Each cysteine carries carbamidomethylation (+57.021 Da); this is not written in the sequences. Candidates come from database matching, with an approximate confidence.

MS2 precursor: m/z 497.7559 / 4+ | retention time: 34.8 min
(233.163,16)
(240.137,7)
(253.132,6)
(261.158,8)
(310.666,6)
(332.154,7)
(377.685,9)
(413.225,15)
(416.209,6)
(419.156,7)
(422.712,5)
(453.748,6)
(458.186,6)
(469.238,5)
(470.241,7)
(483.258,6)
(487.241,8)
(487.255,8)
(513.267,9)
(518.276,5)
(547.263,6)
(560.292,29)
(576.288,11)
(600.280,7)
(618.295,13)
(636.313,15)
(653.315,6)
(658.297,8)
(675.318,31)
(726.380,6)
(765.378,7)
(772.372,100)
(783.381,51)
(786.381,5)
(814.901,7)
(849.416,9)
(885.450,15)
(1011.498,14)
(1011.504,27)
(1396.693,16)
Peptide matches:
1. FLVMTADKAPAAPDFTHR: 99%
Modifications: none
Molecular formula: C90H138N24O25S
Error: -2.0 ppm
Explained intensity: 48%
Bonds covered: 8 of 17
From protein: prephenate dehydratase (CCNA_03028, A0A0H3CAK0)
Location: 176-193
Species: Caulobacter vibrioides
Measured neutral mass: 1986.994 Da
Ion assignments:
ion	m/z
a2	233.16
b2	261.16
y6-H2O++	377.69
y3	413.23
internal-MTAD	419.16
y4	560.29
y5-NH3	658.30
y5	675.32
y6	772.37
y15++	814.90
y9	1011.50
y13	1396.69

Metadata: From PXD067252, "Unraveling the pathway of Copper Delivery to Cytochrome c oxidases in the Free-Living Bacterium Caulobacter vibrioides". The sample analysed here came from Caulobacter vibrioides NA1000. Proteolysis was carried out with trypsin. Mass spectrometer: timsTOF Pro.